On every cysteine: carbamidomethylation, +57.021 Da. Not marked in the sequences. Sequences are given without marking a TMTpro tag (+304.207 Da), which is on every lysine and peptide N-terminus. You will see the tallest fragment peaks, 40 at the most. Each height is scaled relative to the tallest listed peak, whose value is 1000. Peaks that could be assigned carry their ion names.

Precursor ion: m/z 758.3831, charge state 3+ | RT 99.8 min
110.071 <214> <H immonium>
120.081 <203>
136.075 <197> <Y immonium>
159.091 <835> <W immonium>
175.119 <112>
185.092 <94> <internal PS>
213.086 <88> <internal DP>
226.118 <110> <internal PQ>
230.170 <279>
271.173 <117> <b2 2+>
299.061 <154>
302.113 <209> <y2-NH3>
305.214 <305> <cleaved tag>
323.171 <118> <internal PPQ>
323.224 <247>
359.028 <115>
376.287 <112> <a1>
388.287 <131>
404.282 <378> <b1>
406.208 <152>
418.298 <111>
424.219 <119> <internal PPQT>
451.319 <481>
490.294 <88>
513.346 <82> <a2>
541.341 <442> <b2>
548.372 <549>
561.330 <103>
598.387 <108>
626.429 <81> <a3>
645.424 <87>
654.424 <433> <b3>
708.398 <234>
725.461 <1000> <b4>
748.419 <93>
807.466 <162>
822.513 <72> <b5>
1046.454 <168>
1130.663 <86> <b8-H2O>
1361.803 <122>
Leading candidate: VHLAPPQTWTGYDPSWN - fairly confident, 90%
Intensity explained: 58% | Backbone bonds with an ion: 5 of 16 | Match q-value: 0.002 | Protein: Alpha-1,3-mannosyl-glycoprotein 2-beta-N-acetylglucosaminyltransferase (Mgat1, P27808) | Position in protein: 431-447 | Neutral mass: 2272.127 Da

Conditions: Sample origin: Mus musculus. The sample: material: chondrocytes; extract: total protein (unenriched); fraction: 09. Cleavage enzyme: trypsin. These spectra were measured on Orbitrap Fusion Lumos.